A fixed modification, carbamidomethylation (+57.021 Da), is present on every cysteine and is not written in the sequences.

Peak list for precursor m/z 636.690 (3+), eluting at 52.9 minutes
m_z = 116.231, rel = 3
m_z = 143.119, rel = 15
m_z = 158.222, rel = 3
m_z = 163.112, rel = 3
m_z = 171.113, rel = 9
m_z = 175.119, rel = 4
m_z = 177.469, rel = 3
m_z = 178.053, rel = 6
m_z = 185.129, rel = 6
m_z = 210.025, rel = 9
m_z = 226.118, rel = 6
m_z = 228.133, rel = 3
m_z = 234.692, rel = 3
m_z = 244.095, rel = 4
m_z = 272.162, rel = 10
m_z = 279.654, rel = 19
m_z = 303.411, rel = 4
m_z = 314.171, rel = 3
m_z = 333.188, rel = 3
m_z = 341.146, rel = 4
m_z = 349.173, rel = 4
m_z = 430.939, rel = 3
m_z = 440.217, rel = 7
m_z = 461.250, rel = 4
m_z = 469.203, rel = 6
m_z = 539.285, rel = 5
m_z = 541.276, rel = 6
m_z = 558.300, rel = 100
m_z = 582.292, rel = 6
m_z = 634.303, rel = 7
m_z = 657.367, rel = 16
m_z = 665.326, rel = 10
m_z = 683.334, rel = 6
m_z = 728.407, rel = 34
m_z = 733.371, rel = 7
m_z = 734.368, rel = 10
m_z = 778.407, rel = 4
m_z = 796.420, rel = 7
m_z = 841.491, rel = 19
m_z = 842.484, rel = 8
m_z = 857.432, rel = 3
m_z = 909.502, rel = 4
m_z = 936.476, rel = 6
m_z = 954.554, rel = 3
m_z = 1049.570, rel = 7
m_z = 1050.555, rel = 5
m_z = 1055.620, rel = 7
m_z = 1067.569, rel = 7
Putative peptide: GLTPQDQLTIIAVPQASR (firm)
Mods: none; Elemental formula: C83H142N24O27; Explained intensity: 71%; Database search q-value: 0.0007; Precursor neutral mass: 1907.048 Da; Specificity: one end was not made by the enzyme; Residues whose order the peaks leave open: G1-L2, P4-L8, T9-I10, A16-S17
Annotation: y5 558.300, y7 728.407, y8 841.491, y5++ 279.654, y6 657.367, a2 143.119, b3 272.162, b2 171.113, y10 1055.620, b10-H2O 1049.570, b10 1067.569, internal IA 185.129, internal PQDQL 582.292, y5-NH3 541.276, internal PQDQ 469.203, b9-H2O 936.476, internal PQDQLT 683.334, internal PQ 226.118, b10-NH3 1050.555, y1 175.119, internal PQD 341.146, internal QD 244.095, y4 461.250, y3 333.188

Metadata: For digestion, trypsin was used. MS2 spectra: HCD, acquired on Q Exactive.